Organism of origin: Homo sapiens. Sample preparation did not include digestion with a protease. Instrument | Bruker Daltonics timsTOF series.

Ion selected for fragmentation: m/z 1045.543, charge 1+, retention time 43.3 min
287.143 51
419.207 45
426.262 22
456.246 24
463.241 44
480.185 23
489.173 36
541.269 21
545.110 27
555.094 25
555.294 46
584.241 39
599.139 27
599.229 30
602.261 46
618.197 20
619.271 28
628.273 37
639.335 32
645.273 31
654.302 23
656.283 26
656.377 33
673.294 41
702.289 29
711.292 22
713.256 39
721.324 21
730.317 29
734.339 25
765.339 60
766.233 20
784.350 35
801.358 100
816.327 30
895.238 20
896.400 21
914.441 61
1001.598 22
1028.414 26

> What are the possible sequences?
1. TEEELQAIL: secure

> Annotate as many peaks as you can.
[(426.26, "y4-18"), (489.17, "b4"), (584.24, "b5-18"), (602.26, "b5"), (730.32, "b6"), (801.36, "b7"), (914.44, "b8")]

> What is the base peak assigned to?
At m/z 801.358: b7, corresponding to the first 7 residues (TEEELQA), charge 1+.

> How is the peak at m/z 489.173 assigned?
The annotation at m/z 489.173 is b4, which stands for the first 4 residues (TEEE), charge 1+.

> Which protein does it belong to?
Suppressor of SWI4 1 homolog (PPAN, Q9NQ55), residues 304 to 312.

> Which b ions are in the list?
b4, b5, b6, b7 and b8.